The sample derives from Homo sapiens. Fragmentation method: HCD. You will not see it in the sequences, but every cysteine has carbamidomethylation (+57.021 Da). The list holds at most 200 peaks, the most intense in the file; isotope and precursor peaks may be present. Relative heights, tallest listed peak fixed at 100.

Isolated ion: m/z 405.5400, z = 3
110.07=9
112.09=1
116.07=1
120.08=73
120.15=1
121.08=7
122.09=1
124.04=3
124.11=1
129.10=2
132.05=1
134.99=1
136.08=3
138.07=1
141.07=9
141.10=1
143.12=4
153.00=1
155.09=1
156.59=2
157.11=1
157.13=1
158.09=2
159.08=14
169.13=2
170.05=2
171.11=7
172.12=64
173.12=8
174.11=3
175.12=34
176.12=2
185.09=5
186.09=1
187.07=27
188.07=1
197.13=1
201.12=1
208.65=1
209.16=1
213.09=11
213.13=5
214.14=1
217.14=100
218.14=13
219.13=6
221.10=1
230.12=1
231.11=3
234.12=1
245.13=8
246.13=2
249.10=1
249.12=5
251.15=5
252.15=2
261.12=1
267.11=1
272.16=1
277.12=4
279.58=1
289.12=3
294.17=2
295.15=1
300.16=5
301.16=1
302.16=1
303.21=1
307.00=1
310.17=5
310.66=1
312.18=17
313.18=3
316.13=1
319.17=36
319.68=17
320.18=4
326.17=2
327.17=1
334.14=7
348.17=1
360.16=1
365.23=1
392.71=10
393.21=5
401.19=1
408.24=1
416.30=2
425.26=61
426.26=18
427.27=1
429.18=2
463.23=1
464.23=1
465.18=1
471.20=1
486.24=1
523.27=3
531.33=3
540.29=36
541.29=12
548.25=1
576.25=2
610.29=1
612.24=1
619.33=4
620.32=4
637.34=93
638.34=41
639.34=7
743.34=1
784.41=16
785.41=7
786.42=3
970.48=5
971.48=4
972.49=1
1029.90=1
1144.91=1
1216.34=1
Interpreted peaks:
175.12 y1
312.18 y2
156.59 y2(2+)
425.26 y3
213.13 y3(2+)
540.29 y4
637.34 y5
319.17 y5(2+)
784.41 y6
392.71 y6(2+)
970.48 y8
245.13 b2
302.16 b3
157.11 y1-H2O
158.09 y1-NH3
294.17 y2-H2O
295.15 y2-NH3
408.24 y3-NH3
523.27 y4-NH3
619.33 y5-H2O
620.32 y5-NH3
310.17 y5-H2O(2+)
310.66 y5-NH3(2+)
217.14 a2
143.12 int IG-CO
159.08 int GE-CO
171.11 int IG
185.09 int PD-CO
187.07 int GE
213.09 int PD
249.12 int EF-CO
251.15 int LH
277.12 int EF
300.16 int IGE
316.13 int GEF-H2O
326.17 int PDL
334.14 int GEF
360.16 int FPD
463.23 int PDLH
110.07 H immonium
112.09 R-NH3 immonium
120.08 F immonium
121.08 F immonium 13C
122.09 F immonium 13C2
176.12 y1 13C
188.07 int GE 13C
218.14 a2 13C
246.13 b2 13C
301.16 int IGE 13C
313.18 y2 13C
319.68 y5(2+) 13C
320.18 y5(2+) 13C2
393.21 y6(2+) 13C
426.26 y3 13C
427.27 y3 13C2
541.29 y4 13C
638.34 y5 13C
639.34 y5 13C2
785.41 y6 13C
786.42 y6 13C2
971.48 y8 13C
972.49 y8 13C2
Putative peptide: MIGEFPDLHR - 99%
PTMs: none | Precursor mass error: +5.6 ppm | Explained intensity: 83% | Cleavages seen: 8 of 9 | Protein: TraB domain-containing protein (TRABD, Q9H4I3) | Taxon: Homo sapiens | Measured neutral mass: 1213.598 Da | Residues the ladder does not order: M1-I2